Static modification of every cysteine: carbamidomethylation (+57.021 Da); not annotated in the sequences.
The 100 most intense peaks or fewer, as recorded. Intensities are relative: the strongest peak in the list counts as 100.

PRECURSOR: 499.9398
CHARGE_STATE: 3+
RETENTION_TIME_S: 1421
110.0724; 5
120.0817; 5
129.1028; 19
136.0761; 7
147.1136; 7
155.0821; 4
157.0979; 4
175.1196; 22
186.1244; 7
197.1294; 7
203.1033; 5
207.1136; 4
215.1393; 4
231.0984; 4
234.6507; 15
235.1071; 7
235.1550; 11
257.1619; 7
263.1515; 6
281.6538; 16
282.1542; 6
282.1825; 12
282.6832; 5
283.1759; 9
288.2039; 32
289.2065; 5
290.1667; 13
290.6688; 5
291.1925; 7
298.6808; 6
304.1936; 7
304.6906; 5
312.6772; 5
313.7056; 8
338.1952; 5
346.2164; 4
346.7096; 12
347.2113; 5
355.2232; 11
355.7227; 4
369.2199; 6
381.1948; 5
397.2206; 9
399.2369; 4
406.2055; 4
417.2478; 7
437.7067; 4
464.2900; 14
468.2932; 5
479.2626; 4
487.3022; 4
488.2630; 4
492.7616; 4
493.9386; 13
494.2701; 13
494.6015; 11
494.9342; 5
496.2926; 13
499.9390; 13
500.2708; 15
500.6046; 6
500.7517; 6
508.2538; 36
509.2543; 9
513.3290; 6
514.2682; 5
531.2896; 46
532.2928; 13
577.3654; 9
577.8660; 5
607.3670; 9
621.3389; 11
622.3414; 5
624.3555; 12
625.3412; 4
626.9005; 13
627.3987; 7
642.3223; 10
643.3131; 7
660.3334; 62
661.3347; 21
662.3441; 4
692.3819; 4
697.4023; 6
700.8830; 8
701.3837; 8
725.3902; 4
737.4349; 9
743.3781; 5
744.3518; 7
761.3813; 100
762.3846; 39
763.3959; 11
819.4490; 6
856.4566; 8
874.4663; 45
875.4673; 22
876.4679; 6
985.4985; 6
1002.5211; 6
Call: PGKNVQLTENEIR - 99%
Precursor error: +1.9 ppm; Intensity explained: 63%; Cleavages seen: 12 of 12; Protein match: Serine/threonine-protein phosphatase PP1-alpha catalytic subunit (PPP1CA, P62136); Position in protein: 24-36; Species: Homo sapiens
Assignments: b2 at 155.08, y1 at 175.12, internal GK at 186.12, internal LT-H2O at 197.13, internal TE-CO at 203.10, internal LT at 215.14, internal TE at 231.10, b3 at 283.18, y2 at 288.20, y2 isotope at 289.21, b6++ at 312.68, b7++ at 369.22, y6++ at 381.19, b4 at 397.22, y3-H2O at 399.24, y3 at 417.25, a5 at 468.29, b5-NH3 at 479.26, y8-H2O++ at 492.76, precursor-H2O+++ at 493.94, precursor-NH3+++ at 494.27, precursor-NH3+++ isotope at 494.60, precursor-NH3+++ 2nd isotope at 494.93, b5 at 496.29, precursor+++ at 499.94, precursor+++ isotope at 500.27, precursor+++ 2nd isotope at 500.60, y4-NH3 at 514.27, y4 at 531.29, y4 isotope at 532.29, b6 at 624.36, y5-H2O at 642.32, y5-NH3 at 643.31, y5 at 660.33, y5 isotope at 661.33, y5 2nd isotope at 662.34, y12++ at 700.88, y12++ isotope at 701.38, b7 at 737.43, y6-H2O at 743.38, y6-NH3 at 744.35, y6 at 761.38, y6 isotope at 762.38, y7-H2O at 856.46, y7 at 874.47, y7 isotope at 875.47, y7 2nd isotope at 876.47, y8-NH3 at 985.50, y8 at 1002.52

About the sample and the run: Material from Homo sapiens was analysed. Proteolysis: trypsin. Method used for fragmentation: HCD.